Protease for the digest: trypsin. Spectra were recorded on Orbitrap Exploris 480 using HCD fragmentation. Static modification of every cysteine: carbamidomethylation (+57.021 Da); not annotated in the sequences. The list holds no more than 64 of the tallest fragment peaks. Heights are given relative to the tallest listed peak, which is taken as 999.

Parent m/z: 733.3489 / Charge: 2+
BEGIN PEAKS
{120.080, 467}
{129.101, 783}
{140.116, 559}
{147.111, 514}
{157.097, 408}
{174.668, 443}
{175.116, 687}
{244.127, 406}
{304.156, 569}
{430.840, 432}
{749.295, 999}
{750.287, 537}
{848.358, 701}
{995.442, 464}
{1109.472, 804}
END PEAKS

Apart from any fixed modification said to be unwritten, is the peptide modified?
None.

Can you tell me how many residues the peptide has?
Residues: 13.

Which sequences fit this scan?
- GVSINFVTNDDER, 0.99

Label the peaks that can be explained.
[(120.080, "imm F"), (129.101, "a2"), (157.097, "b2"), (175.116, "y1"), (244.127, "b3"), (304.156, "y2"), (749.295, "y6"), (848.358, "y7"), (995.442, "y8"), (1109.472, "y9")]

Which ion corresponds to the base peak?
Assignment for m/z 749.295: y6, i.e. the last 6 residues (TNDDER), charge 1+.

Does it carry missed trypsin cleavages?
No site was missed.

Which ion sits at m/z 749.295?
m/z 749.295 is labelled y6, which refers to the last 6 residues (TNDDER), charge 1+.

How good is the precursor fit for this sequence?
The calculated m/z comes out at 733.3495, for an error of -0.8 ppm.